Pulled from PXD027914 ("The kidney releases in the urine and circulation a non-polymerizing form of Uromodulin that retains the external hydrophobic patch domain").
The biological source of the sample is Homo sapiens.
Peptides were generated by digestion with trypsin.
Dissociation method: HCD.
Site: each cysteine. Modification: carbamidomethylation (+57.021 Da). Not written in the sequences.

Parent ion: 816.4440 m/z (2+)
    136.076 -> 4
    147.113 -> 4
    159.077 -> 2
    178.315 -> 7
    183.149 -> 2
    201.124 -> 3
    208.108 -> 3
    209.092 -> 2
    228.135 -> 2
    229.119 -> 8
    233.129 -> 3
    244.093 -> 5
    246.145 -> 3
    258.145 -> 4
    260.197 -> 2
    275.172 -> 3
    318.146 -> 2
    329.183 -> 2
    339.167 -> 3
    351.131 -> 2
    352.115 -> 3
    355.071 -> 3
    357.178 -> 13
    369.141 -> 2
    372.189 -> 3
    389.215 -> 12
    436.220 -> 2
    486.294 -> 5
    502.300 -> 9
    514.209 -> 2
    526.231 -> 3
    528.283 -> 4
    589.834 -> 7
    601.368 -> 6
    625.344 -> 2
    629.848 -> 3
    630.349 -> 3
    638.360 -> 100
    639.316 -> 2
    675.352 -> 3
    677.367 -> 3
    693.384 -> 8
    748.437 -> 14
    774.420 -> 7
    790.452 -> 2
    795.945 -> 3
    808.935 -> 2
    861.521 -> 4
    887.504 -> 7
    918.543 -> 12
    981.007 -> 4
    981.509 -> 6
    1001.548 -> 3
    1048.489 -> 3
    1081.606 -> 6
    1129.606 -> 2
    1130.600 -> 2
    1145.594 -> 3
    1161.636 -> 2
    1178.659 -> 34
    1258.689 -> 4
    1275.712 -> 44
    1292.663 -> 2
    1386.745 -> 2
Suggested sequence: IDQPPYGIFVINQK, 99%
Intensity explained: 77% | From protein: Desmoglein-1 (DSG1, Q02413) | Observed mass: 1630.873 Da
Annotation: imm(Y) = 136.076 | y1 = 147.113 | a2 = 201.124 | internal IN = 228.135 | b2 = 229.119 | internal DQ = 244.093 | y2-NH3 = 258.145 | y2 = 275.172 | internal PYG = 318.146 | a3 = 329.183 | b3-H2O = 339.167 | b3 = 357.178 | y3-NH3 = 372.189 | y3 = 389.215 | b4-H2O = 436.220 | y4 = 502.300 | internal PPYGI = 528.283 | y10(2+) = 589.834 | y5 = 601.368 | y11-NH3(2+) = 629.848 | y11-NH3(2+) isotope = 630.349 | y11(2+) = 638.360 | internal PPYGIF = 675.352 | internal PYGIFV = 677.367 | y6 = 748.437 | y7 = 861.521 | y8 = 918.543 | y9 = 1081.606 | b10 = 1130.600 | y10-NH3 = 1161.636 | y10 = 1178.659 | y11-NH3 = 1258.689 | y11 = 1275.712 | y12-NH3 = 1386.745